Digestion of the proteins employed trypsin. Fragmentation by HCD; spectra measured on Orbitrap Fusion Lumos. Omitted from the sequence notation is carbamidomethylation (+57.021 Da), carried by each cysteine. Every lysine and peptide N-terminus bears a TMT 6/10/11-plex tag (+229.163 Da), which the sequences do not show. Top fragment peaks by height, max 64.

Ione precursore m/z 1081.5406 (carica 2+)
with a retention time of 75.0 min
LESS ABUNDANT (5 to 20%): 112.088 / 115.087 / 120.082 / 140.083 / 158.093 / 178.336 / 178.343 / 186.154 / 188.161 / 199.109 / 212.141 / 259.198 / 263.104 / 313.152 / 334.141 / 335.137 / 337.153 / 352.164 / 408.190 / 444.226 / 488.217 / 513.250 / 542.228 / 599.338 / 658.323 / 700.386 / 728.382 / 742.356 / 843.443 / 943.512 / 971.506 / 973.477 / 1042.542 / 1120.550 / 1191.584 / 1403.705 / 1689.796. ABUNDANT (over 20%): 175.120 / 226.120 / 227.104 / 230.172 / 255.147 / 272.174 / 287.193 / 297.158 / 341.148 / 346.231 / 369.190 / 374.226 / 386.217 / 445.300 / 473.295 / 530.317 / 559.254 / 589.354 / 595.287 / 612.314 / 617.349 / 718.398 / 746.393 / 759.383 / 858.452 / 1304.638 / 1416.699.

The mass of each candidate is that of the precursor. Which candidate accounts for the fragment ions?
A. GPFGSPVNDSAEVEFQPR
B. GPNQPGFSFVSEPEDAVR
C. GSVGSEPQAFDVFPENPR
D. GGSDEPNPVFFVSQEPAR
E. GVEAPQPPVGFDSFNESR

C. The b and y ions that match come to 3 for A, 2 for B, 22 for C, 2 for D and 2 for E.

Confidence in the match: 99%
Assignments:
112.088 imm R-17
120.082 imm F
158.093 y1-17
175.120 y1
199.109 internal EP-28
226.120 internal PQ
227.104 internal EP
230.172 tag ion
255.147 y2-17
259.198 a1
263.104 internal FD
272.174 y2
287.193 b1
297.158 internal PQA
334.141 internal AFD
341.148 internal PEN
346.231 a2
369.190 y3-17
374.226 b2
386.217 y3
444.226 internal PQAF
445.300 a3
473.295 b3
488.217 internal FPEN
530.317 b4
559.254 internal PQAFD
589.354 a5
595.287 y5-17
599.338 b5-18
612.314 y5
617.349 b5
658.323 internal PQAFDV
718.398 a6
728.382 b6-18
742.356 y6-17
746.393 b6
759.383 y6
843.443 b7
858.452 y7
943.512 a8
971.506 b8
973.477 y8
1042.542 b9
1120.550 y9
1191.584 y10
1304.638 b11
1403.705 b12
1416.699 y12
1689.796 y15